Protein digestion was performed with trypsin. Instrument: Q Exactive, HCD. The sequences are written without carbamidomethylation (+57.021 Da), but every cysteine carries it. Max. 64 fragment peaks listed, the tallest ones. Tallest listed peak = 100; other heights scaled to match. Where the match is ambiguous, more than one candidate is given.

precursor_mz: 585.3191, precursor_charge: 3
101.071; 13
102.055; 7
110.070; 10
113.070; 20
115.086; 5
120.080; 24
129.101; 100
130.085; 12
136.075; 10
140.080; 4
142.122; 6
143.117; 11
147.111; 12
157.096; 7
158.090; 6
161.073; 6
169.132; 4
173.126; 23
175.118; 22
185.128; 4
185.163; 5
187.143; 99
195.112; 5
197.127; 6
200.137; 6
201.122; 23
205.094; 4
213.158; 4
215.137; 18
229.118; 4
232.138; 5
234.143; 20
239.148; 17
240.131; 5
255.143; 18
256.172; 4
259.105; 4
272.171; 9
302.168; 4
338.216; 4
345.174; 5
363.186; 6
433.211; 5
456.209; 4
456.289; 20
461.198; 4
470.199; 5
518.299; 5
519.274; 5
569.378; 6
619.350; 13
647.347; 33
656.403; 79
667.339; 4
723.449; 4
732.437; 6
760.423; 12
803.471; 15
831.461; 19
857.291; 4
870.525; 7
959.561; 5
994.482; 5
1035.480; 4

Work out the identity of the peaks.
147.111	y1+ +K
234.143	y2+ +S
363.186	y3+ +E
519.274	y5+ +GV
256.172	b2+ +VR
518.299	b4+ +VY
647.347	b5+ +E
760.423	b6+ +L
831.461	b7+ +A
959.561	b8+ +K
129.101	y1-H2O+
130.085	y1-NH3+
345.174	y3-H2O+
239.148	b2-NH3+
120.080	b2-NH3++
338.216	b3-NH3+
619.350	a5+
732.437	a6+
803.471	a7+
102.055	E immonium
136.075	Y immonium

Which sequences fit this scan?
{"VRVYELAKEFGVESK": "99%"}

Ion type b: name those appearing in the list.
b2, b4, b5, b6, b7 and b8.

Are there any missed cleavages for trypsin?
2: after R2 and K8.

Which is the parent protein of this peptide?
Translation initiation factor IF-2 (infB, Q8CJQ8), residues 4 to 18.